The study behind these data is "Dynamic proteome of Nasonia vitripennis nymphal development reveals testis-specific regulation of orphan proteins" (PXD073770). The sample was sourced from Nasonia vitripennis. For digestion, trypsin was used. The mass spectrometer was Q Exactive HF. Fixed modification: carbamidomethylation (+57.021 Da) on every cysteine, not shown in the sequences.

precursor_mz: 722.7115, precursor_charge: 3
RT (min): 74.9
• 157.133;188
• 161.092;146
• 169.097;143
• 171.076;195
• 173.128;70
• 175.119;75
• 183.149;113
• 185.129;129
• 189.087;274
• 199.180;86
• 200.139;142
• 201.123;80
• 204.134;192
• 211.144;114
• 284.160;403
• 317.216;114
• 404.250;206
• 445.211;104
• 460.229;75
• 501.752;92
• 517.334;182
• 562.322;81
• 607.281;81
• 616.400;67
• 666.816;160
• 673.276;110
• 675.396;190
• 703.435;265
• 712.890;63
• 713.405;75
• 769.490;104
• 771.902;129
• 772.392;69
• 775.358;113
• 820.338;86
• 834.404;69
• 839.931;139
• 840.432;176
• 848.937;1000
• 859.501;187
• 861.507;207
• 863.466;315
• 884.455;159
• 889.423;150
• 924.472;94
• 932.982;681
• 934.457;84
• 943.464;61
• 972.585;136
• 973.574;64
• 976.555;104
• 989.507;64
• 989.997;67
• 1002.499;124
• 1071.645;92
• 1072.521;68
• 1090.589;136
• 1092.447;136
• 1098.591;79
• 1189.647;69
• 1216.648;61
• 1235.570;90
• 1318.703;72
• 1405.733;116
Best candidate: TSLPAPGHSEVNLCSVLSLGK - very strong
Mods: only the fixed ones
Molecular formula: C93H156N26O31S
Calculated monoisotopic mass: 2165.1151 Da
Mass error: -1.1 ppm
Share of listed intensity explained: 61%
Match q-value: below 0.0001
Protein: Oxysterol-binding protein (100124041, A0A7M7QFW3)
Protein positions: 25-45
Protein's organism: Nasonia vitripennis
Observed mass: 2165.113 Da
Order not fixed by the main ion series: T1-S2, P6-G7, E10-V11, G20-K21
Marked peaks:
m/z 204.134: y2
m/z 317.216: y3
m/z 404.250: y4
m/z 517.334: y5
m/z 616.400: y6
m/z 703.435: y7
m/z 863.466: y8
m/z 976.555: y9
m/z 1090.589: y10
m/z 1318.703: y12
m/z 1405.733: y13
m/z 771.902: y14++
m/z 848.937: y16++
m/z 884.455: y17++
m/z 932.982: y18++
m/z 189.087: b2
m/z 839.931: y16-H2O++
m/z 924.472: y18-NH3++
m/z 171.076: b2-H2O
m/z 284.160: b3-H2O
m/z 161.092: a2
m/z 169.097: int PA
m/z 173.128: int SL-CO
m/z 183.149: int LP-CO
m/z 201.123: int SL
m/z 211.144: int LP
m/z 460.229: int PAPGH
m/z 607.281: int PGHSEV
m/z 840.432: y16-H2O++ M+1